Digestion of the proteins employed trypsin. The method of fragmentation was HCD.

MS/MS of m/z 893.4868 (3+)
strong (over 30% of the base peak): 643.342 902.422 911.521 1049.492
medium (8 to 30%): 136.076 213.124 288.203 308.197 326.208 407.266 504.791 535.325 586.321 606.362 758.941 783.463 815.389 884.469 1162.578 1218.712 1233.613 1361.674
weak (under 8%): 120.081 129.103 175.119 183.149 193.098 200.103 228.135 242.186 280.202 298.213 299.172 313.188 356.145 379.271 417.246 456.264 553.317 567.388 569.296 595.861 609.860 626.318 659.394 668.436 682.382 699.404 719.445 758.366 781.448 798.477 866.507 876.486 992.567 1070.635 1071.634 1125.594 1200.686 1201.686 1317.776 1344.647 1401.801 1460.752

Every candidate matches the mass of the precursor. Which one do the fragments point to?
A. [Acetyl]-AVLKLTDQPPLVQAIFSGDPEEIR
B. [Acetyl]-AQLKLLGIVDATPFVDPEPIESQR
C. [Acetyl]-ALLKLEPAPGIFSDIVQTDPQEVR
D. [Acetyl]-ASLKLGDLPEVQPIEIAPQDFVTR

A, peptide [Acetyl]-AVLKLTDQPPLVQAIFSGDPEEIR. Matched fragment ions of the b and y series: 27 for A, 1 for B, 1 for C and 1 for D.

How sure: 0.99
Peak assignments:
F immonium 120.081
y1 175.119
internal QA 200.103
b2 213.124
internal VQ 228.135
internal LK 242.186
y2 288.203
a3 298.213
internal VQA 299.172
b3-H2O 308.197
internal QAI 313.188
b3 326.208
internal PEE 356.145
internal PPLV 407.266
y3 417.246
b8^2+ 456.264
b9^2+ 504.791
internal PPLVQ 535.325
b10^2+ 553.317
b5 567.388
internal PPLVQA 606.362
b11^2+ 609.860
y5-NH3 626.318
y5 643.342
b12^2+ 659.394
b6 668.436
y6 758.366
b14^2+ 758.941
b7 783.463
y7 815.389
y16^2+ 884.469
y8 902.422
b8 911.521
y9 1049.492
y10 1162.578
b11-NH3 1201.686
b11 1218.712
y11 1233.613
b12 1317.776
y12-NH3 1344.647
y12 1361.674
y13 1460.752